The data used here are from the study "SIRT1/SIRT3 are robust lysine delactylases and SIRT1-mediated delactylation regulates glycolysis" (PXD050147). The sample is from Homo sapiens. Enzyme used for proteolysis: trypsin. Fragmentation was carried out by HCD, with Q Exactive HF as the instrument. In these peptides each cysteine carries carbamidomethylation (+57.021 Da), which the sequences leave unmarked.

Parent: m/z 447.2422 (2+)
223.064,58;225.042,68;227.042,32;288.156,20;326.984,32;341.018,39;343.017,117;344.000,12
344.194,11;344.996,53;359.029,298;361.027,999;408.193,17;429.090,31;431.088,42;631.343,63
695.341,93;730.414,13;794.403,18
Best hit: VVSK(+72.02)M(+15.99)NK
Certainty: 0.35
Observed mass: 892.470 Da
Interpreted peaks: 344.19 -> y3-64; 408.19 -> y3; 631.34 -> y5-64; 695.34 -> y5; 730.41 -> y6-64; 794.40 -> y6